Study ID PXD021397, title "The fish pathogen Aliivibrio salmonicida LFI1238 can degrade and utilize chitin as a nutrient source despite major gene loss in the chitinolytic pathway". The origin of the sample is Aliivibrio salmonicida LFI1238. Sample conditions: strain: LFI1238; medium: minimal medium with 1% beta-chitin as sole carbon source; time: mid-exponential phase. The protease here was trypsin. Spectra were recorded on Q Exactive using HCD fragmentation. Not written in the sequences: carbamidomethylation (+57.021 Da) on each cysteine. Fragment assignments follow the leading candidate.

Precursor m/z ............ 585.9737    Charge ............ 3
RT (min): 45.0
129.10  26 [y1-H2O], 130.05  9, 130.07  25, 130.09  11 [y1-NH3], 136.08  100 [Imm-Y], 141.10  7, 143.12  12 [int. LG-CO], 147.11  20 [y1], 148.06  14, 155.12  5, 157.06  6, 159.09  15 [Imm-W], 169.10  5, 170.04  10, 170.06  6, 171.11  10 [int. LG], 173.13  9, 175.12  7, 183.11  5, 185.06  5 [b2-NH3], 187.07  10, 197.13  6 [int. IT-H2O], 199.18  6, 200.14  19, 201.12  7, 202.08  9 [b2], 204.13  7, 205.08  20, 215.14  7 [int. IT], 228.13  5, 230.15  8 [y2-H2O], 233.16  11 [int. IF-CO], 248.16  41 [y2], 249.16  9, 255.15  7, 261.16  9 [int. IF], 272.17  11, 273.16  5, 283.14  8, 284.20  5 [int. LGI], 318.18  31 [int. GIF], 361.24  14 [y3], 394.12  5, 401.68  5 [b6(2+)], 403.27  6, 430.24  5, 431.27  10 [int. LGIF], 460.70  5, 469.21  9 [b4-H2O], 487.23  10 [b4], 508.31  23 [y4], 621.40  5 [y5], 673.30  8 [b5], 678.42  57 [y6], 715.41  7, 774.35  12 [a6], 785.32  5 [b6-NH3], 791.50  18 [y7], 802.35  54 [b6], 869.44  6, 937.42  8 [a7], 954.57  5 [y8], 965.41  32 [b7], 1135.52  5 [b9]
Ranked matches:
* SNERWEYLGIFITK - 99%
Monoisotopic mass: 1754.8992 Da
Intensity explained: 70%
Cleavages seen: 11 of 13
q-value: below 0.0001
Protein's organism: Aliivibrio salmonicida
Precursor neutral mass: 1754.899 Da